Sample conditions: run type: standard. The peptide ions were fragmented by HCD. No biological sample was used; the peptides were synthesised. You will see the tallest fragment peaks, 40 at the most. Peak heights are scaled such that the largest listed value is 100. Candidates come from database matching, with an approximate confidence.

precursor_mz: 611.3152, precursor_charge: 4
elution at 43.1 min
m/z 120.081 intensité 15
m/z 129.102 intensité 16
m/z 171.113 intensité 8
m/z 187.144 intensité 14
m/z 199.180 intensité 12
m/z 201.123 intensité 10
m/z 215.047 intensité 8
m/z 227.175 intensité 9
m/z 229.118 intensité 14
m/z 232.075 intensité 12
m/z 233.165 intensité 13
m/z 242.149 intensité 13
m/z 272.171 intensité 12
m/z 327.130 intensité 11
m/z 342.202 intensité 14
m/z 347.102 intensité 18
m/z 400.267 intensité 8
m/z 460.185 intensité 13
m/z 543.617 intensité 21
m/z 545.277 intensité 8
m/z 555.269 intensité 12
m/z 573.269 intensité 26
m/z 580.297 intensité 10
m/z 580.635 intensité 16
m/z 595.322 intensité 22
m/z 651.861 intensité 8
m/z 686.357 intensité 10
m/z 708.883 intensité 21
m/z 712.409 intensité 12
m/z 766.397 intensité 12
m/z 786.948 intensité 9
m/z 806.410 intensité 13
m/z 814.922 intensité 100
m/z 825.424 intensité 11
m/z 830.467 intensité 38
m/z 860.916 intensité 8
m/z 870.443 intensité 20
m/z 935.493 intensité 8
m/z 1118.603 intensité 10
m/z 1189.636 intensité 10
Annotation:
- imm F, 120.08
- int LL-CO, 199.18
- int DL-CO, 201.12
- int LL, 227.18
- int DL, 229.12
- b_2+, 232.08
- int LQ, 242.15
- y_2+, 272.17
- int PDN, 327.13
- int DLL, 342.20
- b_3+, 347.10
- y_3+, 400.27
- b_4+, 460.19
- y_13+++, 543.62
- a_5+, 545.28
- b_5+, 573.27
- y_9++, 595.32
- y_10++, 651.86
- b_6+, 686.36
- y_11++, 708.88
- y_12++, 766.40
- y_13-NH3++, 806.41
- y_13++, 814.92
- y_6+, 830.47
- y_14-NH3++, 870.44
- y_15++, 935.49
- y_8+, 1118.60
- y_9+, 1189.64
Leading candidate: AC[Carbamidomethyl]DLLLQPDNLAC[Carbamidomethyl]KPFWKPR - 0.99
Mods: carbamidomethylation on C2 and carbamidomethylation on C13
Elemental formula: C110H172N30O29S2
Error: -1.3 ppm
Matched intensity: 78%
Bond coverage: 14 of 19
Neutral mass: 2441.232 Da